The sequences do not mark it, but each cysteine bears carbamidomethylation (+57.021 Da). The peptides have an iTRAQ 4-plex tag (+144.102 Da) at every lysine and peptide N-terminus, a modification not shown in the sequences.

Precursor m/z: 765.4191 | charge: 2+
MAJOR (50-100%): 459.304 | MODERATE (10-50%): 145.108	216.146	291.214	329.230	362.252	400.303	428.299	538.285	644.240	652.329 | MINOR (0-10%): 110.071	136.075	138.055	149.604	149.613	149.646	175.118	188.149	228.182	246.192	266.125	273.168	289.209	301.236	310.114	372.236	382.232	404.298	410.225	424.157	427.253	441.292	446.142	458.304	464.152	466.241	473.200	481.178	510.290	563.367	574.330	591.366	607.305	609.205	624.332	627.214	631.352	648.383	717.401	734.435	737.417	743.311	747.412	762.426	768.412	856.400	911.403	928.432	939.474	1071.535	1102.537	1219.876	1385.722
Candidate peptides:
#1 ALVYGNHGDPAK	very strong, 99%
Molecular formula: C63[13C]6H108N18[15N]2O19
Calculated mass: 1528.8242 Da
Share of listed intensity explained: 70%
Bond coverage: 11 of 11
Protein's organism: Mus musculus
Observed mass: 1528.824 Da
Residues whose order the peaks leave open: none
Labelled peaks: 291.214 is y1 | 362.252 is y2 | 459.304 is y3 | 574.330 is y4 | 631.352 is y5 | 768.412 is y6 | 939.474 is y8 | 1102.537 is y9 | 216.146 is b1 | 329.230 is b2 | 428.299 is b3 | 591.366 is b4 | 648.383 is b5 | 762.426 is b6 | 1071.535 is b9 | 441.292 is y3-H2O | 188.149 is a1 | 301.236 is a2 | 400.303 is a3 | 563.367 is a4 | 734.435 is a6 | 310.114 is internal-HGD | 424.157 is internal-NHGD | 110.071 is Imm-H | 136.075 is Imm-Y | 145.108 is whole tag

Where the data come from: This one is from Mus musculus. The digesting enzyme was trypsin. Tandem mass spectra were obtained on Q Exactive.